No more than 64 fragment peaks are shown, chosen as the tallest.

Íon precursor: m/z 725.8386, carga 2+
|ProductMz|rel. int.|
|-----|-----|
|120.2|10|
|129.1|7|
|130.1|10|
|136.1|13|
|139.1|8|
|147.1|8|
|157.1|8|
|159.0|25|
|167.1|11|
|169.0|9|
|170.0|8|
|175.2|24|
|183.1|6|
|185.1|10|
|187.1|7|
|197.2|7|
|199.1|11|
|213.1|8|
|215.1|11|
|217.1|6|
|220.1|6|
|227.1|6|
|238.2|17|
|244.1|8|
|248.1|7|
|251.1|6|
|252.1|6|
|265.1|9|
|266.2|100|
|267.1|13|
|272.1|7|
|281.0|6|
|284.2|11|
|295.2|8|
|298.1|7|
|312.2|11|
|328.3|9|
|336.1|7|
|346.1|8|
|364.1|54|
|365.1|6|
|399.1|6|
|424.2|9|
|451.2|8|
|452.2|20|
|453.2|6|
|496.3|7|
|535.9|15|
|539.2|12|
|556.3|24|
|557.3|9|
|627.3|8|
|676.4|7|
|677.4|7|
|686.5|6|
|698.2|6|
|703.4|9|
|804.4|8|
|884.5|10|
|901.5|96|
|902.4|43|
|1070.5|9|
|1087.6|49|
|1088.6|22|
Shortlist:
- S[+79.9663]PVWPTFPFHR, probability 99%
Modifications: phosphorylation on S1; Chemical formula: C68H92N17O17P; Monoisotopic mass: 1449.6595 Da; Mass error: +2.2 ppm; Matched intensity: 66%; Backbone bonds with an ion: 8 of 10; From protein: Cold shock domain-containing protein C2 (Csdc2, Q91YQ3); Taxon: Mus musculus; Measured neutral mass: 1449.663 Da
Identified fragments: Imm-F at 120.2, y1-H2O at 157.1, Imm-W at 159.0, b2-H3PO4 at 167.1, y1 at 175.2, b2 at 265.1, b3-H3PO4 at 266.2, y2-NH3 at 295.2, y2 at 312.2, a3 at 336.1, b3-H2O at 346.1, b3 at 364.1, b3 M+1 at 365.1, y7 2+ at 451.2, b4-H3PO4 at 452.2, b4-H3PO4 M+1 at 453.2, y4-NH3 at 539.2, y4 at 556.3, y4 M+1 at 557.3, y5 at 703.4, y6 at 804.4, y7-NH3 at 884.5, y7 at 901.5, y7 M+1 at 902.4, y8-NH3 at 1070.5, y8 at 1087.6, y8 M+1 at 1088.6

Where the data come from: Source species: Mus musculus. Source instrument: Orbitrap Fusion Lumos. Fragments were measured at unit resolution, so match them within 0.5 m/z.